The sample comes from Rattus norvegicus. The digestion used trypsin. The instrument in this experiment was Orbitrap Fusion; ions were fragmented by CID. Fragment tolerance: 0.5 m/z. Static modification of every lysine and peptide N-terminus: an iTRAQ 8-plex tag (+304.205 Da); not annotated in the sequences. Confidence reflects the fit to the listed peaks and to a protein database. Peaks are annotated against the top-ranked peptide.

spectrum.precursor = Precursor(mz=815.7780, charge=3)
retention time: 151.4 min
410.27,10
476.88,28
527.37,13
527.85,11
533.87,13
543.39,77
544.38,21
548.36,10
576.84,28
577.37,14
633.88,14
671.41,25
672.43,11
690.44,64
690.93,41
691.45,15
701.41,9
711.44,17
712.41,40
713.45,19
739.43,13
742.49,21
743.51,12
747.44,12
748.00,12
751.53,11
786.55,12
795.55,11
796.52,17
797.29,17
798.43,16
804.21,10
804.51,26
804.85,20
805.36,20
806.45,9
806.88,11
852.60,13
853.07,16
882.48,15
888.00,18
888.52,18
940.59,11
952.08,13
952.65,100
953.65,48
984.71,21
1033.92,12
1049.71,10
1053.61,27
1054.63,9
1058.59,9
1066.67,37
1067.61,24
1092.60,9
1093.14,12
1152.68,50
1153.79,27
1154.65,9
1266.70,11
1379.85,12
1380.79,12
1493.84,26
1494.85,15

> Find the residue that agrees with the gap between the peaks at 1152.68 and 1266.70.
A residue mass of 114.04, that of asparagine (N), matches the observed gap of 114.02.

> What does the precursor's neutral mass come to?
(m/z − 1.00728) × 3 = 2444.312 Da.

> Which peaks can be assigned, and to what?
{"543.39": "y5", "671.41": "y6", "742.49": "y7", "952.65": "y9", "476.88": "y9^2", "1066.67": "y10", "533.87": "y10^2", "940.59": "b5", "1053.61": "b6", "1152.68": "b7", "1266.70": "b8", "1379.85": "b9", "690.44": "b9^2", "1493.84": "b10", "747.44": "b10^2", "852.60": "b12^2", "888.00": "b13^2", "952.08": "b14^2", "1092.60": "b17^2", "544.38": "y5 13C", "672.43": "y6 13C", "743.51": "y7 13C", "953.65": "y9 13C", "1054.63": "b6 13C", "1067.61": "y10 13C", "1153.79": "b7 13C", "1380.79": "b9 13C", "1494.85": "b10 13C"}

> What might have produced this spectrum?
TYEELLVNLNPIAQPLASR
Conf.: secure
Alternatives: none in contention

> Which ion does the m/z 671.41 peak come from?
m/z 671.41 is due to y6, that is, the last 6 residues (QPLASR), charge 1+.

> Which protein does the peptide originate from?
H/ACA ribonucleoprotein complex subunit 2 (Nhp2, A6HE60), residues 23 to 41.

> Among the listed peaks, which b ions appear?
b5, b6, b7, b8, b9, b10, b12, b13, b14 and b17.

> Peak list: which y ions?
y5, y6, y7, y9 and y10.